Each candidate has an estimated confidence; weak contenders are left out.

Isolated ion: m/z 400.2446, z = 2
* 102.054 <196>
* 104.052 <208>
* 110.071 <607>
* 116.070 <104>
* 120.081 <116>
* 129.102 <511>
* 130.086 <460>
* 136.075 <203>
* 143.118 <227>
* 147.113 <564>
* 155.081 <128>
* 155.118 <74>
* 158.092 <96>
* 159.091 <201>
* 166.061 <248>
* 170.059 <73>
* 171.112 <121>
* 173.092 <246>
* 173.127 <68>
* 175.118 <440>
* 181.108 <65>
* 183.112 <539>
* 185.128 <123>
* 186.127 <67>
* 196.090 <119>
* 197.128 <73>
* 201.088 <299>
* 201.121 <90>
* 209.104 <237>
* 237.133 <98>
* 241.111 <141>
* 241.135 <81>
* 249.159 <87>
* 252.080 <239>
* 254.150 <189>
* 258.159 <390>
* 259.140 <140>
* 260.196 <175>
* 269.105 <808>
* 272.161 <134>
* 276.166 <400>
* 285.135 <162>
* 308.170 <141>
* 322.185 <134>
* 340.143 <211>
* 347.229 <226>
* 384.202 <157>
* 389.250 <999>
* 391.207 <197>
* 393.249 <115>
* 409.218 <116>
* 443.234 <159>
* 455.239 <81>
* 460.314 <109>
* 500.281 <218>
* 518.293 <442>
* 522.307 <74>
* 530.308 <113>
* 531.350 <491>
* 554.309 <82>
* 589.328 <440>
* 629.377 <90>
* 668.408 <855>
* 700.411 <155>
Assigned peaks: Imm-H = 110.071 | y1 = 147.113 | y1-H2O = 129.102 | y1-NH3 = 130.086 | a2 = 143.118 | y6 = 700.411 | b2 = 171.112 | Imm-F = 120.081 | y3 = 393.249 | y4 = 530.308 | y5 = 629.377 | b5 = 554.309
Proposed sequence: VAVHFVK
Certainty: 0.99
PTMs: none
Formula: C39H62N10O8
Calculated monoisotopic mass: 798.4752 Da
Precursor error: -0.7 ppm
Matched intensity: 21%
Backbone bonds with an ion: 6 of 6
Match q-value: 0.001
Measured neutral mass: 798.475 Da
Order not fixed by the main ion series: none

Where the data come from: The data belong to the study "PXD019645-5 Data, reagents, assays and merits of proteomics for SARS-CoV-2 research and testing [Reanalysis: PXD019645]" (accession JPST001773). The sample was digested using trypsin. Source instrument: Orbitrap Fusion Lumos.